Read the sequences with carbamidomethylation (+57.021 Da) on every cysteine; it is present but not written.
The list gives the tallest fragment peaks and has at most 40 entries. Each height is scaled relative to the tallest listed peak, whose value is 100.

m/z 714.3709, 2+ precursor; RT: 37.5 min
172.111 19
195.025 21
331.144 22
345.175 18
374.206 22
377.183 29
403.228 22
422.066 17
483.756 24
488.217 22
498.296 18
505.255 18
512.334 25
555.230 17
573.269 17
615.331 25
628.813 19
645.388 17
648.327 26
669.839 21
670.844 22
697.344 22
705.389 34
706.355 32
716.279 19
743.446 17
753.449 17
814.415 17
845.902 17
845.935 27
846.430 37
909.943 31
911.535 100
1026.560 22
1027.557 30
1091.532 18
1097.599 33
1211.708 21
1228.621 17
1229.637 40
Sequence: AQMADPANLIVER (prob. 99%)
PTMs: none | Formula: C60H102N18O20S | Calculated monoisotopic mass: 1426.7238 Da | Intensity explained: 28% | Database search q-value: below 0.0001
Peak annotations:
- 403.23: y3
- 743.45: y6
- 911.54: y8
- 1026.56: y9
- 1097.60: y10
- 1228.62: y11
- 331.14: b3
- 669.84: y12-H2O^2+
- 172.11: a2

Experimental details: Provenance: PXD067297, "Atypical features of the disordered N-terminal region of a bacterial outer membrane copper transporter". Material from Caulobacter vibrioides NA1000 was analysed. Sample details: strain: NA1000; medium: PYE. Proteins were digested with trypsin. Instrument used: timsTOF Pro.